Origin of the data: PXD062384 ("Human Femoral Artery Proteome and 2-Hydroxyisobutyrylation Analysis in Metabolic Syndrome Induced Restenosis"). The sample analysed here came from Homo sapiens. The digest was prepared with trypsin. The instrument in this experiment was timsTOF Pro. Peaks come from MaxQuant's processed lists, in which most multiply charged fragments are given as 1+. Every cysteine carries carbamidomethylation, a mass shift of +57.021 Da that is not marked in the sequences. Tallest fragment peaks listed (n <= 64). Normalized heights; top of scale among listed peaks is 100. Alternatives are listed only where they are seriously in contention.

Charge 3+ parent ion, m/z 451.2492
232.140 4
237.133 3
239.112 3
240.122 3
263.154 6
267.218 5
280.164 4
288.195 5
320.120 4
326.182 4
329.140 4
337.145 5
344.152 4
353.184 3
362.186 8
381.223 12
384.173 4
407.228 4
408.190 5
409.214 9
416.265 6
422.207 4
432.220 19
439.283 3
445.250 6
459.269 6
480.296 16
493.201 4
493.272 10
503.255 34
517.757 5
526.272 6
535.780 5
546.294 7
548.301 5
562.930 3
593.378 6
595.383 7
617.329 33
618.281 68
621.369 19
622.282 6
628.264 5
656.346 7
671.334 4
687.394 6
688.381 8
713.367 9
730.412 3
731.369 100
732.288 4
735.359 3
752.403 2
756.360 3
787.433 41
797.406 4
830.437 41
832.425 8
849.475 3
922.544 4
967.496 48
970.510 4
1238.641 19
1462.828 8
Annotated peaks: 232.14 y(2), 237.13 internal HV, 239.11 internal TH, 344.15 y(3)-NH3, 432.22 y(4), 445.25 parent-H2O^3, 503.26 y(5), 593.38 a(6), 618.28 y(6), 621.37 b(6), 713.37 y(7)-H2O, 731.37 y(7), 830.44 y(8), 849.48 b(8), 967.50 y(9), 1238.64 y(12)
Possible sequences:
  LGITHVLN[Deamidated]AAEGR (confidence 99%)
PTMs: deamidation on N8; Molecular formula: C58H98N18O19; Explained intensity: 54%; Cleavages seen: 8 of 12; From protein: Dual specificity protein phosphatase 3 (DUSP3, P51452); Measured neutral mass: 1350.726 Da; Residues whose order the peaks leave open: G2-T4, A10-E11, G12-R13